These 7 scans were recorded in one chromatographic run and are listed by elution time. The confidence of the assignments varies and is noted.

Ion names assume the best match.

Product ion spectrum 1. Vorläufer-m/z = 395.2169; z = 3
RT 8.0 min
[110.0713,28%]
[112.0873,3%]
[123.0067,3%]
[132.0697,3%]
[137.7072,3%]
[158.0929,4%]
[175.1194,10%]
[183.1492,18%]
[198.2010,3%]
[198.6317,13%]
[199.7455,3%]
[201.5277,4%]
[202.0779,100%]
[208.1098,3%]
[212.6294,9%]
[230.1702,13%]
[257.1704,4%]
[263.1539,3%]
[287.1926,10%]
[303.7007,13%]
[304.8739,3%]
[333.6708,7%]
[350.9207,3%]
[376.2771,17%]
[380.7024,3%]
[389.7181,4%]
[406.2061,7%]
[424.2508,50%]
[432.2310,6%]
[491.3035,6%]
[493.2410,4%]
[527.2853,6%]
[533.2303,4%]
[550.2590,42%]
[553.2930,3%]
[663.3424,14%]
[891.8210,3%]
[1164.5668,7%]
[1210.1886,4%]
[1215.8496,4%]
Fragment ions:
175.12: y1 +R
406.21: y4 +SGS
493.24: y5 +S
550.26: y6 +G
663.34: y7 +L
380.70: y8++ +P
287.19: b1 +(tmt)-G
424.25: b2 +H
212.63: b2++
158.09: y1-NH3
533.23: y6-NH3
110.07: immonium H
112.09: immonium R-NH3
230.17: tag ion
Sequence: (tmt)-GHPLGSSGSR, near certain
Bond coverage: 7 of 9

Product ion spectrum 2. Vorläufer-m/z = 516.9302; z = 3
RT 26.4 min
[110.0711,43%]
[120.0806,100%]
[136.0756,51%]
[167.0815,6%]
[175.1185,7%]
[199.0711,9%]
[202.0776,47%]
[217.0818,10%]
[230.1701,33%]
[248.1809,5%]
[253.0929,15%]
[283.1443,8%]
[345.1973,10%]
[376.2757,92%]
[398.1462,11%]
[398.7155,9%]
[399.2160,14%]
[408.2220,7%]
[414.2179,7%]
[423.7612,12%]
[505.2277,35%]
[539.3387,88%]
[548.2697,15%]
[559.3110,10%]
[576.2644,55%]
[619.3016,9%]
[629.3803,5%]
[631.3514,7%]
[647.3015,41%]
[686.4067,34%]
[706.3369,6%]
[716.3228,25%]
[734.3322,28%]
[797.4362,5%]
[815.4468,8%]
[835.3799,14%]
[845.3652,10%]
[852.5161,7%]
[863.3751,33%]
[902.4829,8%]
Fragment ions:
376.28: y1 +K(tmt)
539.34: y2 +Y
686.41: y3 +F
815.45: y4 +E
902.48: y5 +S
345.20: b1 +(tmt)-D
505.23: b2 +C(cam)
576.26: b3 +A
647.30: b4 +A
734.33: b5 +S
863.38: b6 +E
797.44: y4-H2O
716.32: b5-H2O
845.37: b6-H2O
548.27: a3
706.34: a5
835.38: a6
199.07: int. SE-H2O
217.08: int. SE
120.08: immonium F
136.08: immonium Y
230.17: tag ion
Sequence: (tmt)-DC(cam)AASEFYK(tmt), near certain
Bond coverage: 8 of 8

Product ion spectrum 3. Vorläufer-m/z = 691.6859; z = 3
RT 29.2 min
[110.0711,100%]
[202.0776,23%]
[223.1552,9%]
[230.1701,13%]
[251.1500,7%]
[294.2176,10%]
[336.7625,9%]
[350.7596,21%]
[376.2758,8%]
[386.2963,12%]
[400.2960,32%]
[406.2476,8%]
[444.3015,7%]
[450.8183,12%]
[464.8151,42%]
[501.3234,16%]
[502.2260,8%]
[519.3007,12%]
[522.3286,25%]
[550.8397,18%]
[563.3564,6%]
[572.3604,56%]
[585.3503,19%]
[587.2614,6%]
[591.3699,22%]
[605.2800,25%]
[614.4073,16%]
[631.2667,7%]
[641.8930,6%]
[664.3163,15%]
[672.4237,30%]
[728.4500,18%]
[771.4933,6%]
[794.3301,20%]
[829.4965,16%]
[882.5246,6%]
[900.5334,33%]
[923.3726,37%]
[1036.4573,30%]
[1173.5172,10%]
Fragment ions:
502.23: y4
631.27: y5 +E
794.33: y6 +Y
923.37: y7 +E
1036.46: y8 +I
1173.52: y9 +H
587.26: y9++
501.32: b3 +(tmt)-GIT
614.41: b4 +I
728.45: b5 +N
829.50: b6 +T
900.53: b7 +A
519.30: b8++ +H
882.52: b7-H2O
223.16: int. HI-CO
251.15: int. HI
110.07: immonium H
230.17: tag ion
Sequence: (tmt)-GITINTAHIEYETEN(-nh3)R, likely

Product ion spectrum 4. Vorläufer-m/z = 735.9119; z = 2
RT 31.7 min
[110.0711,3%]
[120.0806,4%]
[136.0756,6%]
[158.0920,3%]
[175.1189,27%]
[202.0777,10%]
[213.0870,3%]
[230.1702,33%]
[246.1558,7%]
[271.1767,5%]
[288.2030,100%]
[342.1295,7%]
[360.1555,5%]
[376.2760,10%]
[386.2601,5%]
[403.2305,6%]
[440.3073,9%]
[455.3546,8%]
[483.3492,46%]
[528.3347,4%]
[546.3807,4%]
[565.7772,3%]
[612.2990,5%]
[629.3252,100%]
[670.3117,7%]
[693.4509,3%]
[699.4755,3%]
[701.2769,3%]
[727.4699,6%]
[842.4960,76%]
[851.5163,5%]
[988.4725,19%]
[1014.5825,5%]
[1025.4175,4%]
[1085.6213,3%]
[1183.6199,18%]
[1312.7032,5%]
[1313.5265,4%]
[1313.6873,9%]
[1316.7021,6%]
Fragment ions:
376.28: y1 +K(tmt)
546.38: y3 +GI
693.45: y4 +F
851.52: y6 +GT
1014.58: y7 +Y
1085.62: y8 +A
120.08: immonium F
136.08: immonium Y
230.17: tag ion
Sequence: GSQLAYGTFGIK(tmt), likely

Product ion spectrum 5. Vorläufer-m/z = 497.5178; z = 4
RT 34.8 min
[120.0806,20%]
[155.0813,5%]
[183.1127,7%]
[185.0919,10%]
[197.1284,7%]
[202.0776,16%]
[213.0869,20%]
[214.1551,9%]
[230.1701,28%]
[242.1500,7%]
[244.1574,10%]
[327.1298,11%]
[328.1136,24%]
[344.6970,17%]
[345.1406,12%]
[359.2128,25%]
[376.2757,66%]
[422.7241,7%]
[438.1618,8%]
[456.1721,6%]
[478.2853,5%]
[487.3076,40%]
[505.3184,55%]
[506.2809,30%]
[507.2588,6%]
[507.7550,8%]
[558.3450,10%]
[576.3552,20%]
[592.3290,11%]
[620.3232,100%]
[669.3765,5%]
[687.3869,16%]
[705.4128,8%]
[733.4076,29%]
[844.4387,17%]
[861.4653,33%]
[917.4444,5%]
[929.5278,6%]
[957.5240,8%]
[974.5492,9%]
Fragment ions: -
Sequence: no peptide assigned

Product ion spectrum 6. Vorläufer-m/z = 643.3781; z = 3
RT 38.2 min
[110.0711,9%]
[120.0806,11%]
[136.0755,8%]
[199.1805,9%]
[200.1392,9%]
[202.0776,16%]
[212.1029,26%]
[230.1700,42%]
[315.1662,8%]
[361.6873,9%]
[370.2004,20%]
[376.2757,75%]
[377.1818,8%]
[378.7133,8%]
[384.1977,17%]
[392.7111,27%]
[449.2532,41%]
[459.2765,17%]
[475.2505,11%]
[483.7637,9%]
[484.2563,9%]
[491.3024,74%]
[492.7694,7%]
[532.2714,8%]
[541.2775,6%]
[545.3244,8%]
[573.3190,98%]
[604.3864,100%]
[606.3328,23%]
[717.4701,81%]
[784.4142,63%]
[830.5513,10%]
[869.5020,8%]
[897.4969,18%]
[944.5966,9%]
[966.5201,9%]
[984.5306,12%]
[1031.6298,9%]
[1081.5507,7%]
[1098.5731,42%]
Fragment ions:
376.28: y1 +K(tmt)
491.30: y2 +D
604.39: y3 +L
717.47: y4 +L
830.55: y5 +I
944.60: y6 +N
1031.63: y7 +S
459.28: b2 +(tmt)-TQ
573.32: b3 +N
784.41: b5 +PN
897.50: b6 +L
984.53: b7 +S
1098.57: b8 +N
966.52: b7-H2O
1081.55: b8-NH3
545.32: a3
869.50: a6
212.10: int. NP
315.17: int. NLS
230.17: tag ion
Sequence: (tmt)-TQNPNLSNILLDK(tmt), near certain
Bond coverage: 10 of 12

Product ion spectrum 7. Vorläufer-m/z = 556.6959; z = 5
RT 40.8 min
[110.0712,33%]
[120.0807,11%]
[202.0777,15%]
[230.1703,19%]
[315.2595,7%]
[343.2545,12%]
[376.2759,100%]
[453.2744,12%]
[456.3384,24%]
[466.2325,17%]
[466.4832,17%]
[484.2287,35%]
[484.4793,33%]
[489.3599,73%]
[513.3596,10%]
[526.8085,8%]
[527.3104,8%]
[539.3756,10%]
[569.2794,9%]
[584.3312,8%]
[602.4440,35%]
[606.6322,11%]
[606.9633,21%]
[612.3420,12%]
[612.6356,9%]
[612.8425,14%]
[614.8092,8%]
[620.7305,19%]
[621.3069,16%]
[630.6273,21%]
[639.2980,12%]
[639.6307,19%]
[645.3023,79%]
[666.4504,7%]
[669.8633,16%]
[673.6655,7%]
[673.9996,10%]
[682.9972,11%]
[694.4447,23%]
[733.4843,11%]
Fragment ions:
376.28: y1 +K(tmt)
489.36: y2 +I
602.44: y3 +L
733.48: y4 +M
614.81: y8++
343.25: b1 +(tmt)-I
456.34: b2 +I
694.44: b4 +TH
453.27: b6++ +PN
526.81: b7++ +F
612.34: b9++ +NG
539.38: b3-H2O
315.26: a1
666.45: a4
110.07: immonium H
120.08: immonium F
230.17: tag ion
527.31: b7++ isotope
612.84: b9++ isotope
Sequence: (tmt)-IITHPNFNGNTLDNDIMLIK(tmt) and a calcium ion in place of two protons (+37.947 Da), position not fixed by the fragments, very likely

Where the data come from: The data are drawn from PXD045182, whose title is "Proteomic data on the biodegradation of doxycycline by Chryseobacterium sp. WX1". In terms of species, the sample is from Chryseobacterium sp. P567. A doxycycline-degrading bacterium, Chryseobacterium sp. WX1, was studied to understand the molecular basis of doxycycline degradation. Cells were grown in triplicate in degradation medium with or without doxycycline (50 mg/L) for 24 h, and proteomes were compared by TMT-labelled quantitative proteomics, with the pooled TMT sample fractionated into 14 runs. The sample: strain: WX1; material: cells; time: 24 h; medium: doxycycline degradation medium. enzyme=trypsin. For these measurements the instrument was Orbitrap Exploris 480 and fragmentation was done by HCD.